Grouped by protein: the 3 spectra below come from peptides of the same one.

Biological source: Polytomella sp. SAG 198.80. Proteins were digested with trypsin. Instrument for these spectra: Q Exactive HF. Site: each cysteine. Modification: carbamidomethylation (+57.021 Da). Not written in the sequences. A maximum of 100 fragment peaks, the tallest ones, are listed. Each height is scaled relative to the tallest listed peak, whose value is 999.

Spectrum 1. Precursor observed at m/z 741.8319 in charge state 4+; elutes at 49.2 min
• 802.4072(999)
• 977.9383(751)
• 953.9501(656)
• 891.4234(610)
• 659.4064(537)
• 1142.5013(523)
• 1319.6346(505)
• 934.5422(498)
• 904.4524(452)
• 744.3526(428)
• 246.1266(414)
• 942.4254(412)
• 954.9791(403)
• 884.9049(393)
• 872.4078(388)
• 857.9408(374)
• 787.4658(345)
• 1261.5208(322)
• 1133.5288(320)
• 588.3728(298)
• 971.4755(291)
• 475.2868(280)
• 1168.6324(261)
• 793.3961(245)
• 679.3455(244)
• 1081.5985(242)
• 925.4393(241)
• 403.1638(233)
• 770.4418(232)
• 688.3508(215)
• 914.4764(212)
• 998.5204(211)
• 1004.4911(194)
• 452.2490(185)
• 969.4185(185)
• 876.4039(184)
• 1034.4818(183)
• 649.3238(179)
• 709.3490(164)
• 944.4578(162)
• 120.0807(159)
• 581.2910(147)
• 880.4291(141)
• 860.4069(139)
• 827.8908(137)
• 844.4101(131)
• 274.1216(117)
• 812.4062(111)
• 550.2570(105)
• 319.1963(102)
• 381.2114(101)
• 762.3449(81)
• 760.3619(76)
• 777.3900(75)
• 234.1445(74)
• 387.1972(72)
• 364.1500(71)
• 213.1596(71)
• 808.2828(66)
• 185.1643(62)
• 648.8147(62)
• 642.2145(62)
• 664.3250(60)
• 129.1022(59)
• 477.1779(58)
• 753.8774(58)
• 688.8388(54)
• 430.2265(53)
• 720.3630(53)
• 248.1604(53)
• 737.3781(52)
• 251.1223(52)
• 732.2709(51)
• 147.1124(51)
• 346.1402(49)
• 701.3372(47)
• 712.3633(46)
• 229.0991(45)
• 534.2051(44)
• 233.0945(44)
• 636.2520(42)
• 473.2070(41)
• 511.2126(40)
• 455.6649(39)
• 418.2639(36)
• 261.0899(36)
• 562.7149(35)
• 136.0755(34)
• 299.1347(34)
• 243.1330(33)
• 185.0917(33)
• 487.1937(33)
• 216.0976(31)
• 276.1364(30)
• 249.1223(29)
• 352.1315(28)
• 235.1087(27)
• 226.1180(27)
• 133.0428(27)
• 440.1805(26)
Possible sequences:
- CLEMFSEIADNKDDYNKFYEAFSK 0.99
Peak identities: 120.0807 Imm-F; 129.1022 y1-18; 133.0428 a1; 136.0755 Imm-Y; 147.1124 y1; 234.1445 y2; 246.1266 a2; 274.1216 b2; 346.1402 int. FSE-18; 364.1500 int. FSE; 381.2114 y3; 403.1638 b3; 440.1805 int. FYE; 452.2490 y4; 534.2051 b4; 581.2910 y5; 648.8147 y10^2+; 744.3526 y6; 827.8908 y13^2+; 876.4039 y14-17^2+; 884.9049 y14^2+; 891.4234 y7; 942.4254 y15^2+; 969.4185 y16-17^2+; 977.9383 y16^2+; 1034.4818 y17^2+

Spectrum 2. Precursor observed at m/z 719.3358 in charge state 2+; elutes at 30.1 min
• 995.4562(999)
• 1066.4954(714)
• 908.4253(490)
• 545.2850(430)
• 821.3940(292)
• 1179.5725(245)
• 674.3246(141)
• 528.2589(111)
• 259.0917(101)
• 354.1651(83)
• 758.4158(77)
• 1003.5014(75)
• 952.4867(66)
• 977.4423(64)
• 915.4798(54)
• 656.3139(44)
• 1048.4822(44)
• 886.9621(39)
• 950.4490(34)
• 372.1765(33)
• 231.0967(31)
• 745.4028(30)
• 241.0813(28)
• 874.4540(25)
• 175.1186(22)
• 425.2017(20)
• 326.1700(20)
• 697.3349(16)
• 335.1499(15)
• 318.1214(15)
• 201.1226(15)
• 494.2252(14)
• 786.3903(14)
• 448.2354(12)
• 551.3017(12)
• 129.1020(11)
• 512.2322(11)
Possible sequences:
- EELASSFEPLCR 0.99
Peak identities: 175.1186 y1; 231.0967 a2; 241.0813 b2-18; 259.0917 b2; 318.1214 y2-17; 335.1499 y2; 354.1651 b3-18; 372.1765 b3; 425.2017 b4-18; 448.2354 y3; 512.2322 b5-18; 528.2589 y4-17; 545.2850 y4; 656.3139 y5-18; 674.3246 y5; 821.3940 y6; 908.4253 y7; 977.4423 y8-18; 995.4562 y8; 1048.4822 y9-18; 1066.4954 y9; 1179.5725 y10

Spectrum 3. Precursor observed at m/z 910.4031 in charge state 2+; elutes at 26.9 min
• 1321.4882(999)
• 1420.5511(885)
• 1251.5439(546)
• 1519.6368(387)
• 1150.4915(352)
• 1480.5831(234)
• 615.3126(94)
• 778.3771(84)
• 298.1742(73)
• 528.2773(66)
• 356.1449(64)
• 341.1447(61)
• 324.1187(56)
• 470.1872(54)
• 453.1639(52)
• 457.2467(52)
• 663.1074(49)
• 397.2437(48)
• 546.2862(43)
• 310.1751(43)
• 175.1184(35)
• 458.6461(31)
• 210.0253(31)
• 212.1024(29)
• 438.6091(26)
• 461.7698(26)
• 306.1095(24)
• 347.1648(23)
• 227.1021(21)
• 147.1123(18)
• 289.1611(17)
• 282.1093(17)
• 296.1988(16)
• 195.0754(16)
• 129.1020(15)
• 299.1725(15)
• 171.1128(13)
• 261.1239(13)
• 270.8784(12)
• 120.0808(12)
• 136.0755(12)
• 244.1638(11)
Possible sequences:
- NPEEVTNEEYSAFYK 0.99
Peak identities: 120.0808 Imm-F; 129.1020 y1-18; 136.0755 Imm-Y; 147.1123 y1; 195.0754 b2-17; 212.1024 b2; 310.1751 y2; 324.1187 b3-17; 341.1447 b3; 356.1449 int. PEE; 453.1639 b4-17; 457.2467 y3; 470.1872 b4; 528.2773 y4; 615.3126 y5; 778.3771 y6; 1150.4915 y9; 1251.5439 y10

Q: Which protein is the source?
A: Histidine kinase/HSP90-like ATPase domain-containing protein (PPAR00522_LOCUS4329, A0A7S0YC02, Polytomella parva).

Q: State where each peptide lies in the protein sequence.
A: NPEEVTNEEYSAFYK (269-283), CLEMFSEIADNKDDYNKFYEAFSK (389-412), EELASSFEPLCR (531-542).

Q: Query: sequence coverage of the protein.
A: 51 of its 699 residues (7%).